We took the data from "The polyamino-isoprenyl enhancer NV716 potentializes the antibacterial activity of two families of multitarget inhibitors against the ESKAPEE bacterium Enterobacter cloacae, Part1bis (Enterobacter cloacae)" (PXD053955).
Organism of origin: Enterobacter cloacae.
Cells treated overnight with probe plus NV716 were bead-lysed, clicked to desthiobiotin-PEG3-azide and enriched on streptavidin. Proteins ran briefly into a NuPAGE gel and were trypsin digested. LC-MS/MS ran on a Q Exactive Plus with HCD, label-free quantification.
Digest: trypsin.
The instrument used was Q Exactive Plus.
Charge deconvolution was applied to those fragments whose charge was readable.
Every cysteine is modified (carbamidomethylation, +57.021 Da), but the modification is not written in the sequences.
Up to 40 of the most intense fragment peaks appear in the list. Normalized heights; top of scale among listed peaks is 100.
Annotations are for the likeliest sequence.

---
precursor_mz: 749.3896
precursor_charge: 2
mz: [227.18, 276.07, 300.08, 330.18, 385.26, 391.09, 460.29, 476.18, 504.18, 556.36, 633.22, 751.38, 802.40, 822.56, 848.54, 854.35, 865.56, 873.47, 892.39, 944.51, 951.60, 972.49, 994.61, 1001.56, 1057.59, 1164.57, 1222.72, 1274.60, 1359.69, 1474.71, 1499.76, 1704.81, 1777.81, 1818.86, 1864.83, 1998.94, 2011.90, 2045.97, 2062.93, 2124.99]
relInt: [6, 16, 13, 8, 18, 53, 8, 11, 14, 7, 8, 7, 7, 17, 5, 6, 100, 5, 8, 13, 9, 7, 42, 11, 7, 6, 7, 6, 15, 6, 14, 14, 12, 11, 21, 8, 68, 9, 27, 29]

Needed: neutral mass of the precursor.
1496.765 Da, which is the difference m/z − 1.00728 multiplied by 2.

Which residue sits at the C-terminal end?
Arginine (R).

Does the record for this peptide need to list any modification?
Yes. Modification list: carbamylation on K9.

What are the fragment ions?
  276.07 b2
  385.26 y3
  391.09 b3
  476.18 a4
  504.18 b4
  556.36 y4
  633.22 b5
  848.54 y7-NH3
  865.56 y7
  994.61 y8
  1222.72 y10

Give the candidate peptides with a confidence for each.
- DCDIEPVLK(+43.01)PIR | 0.90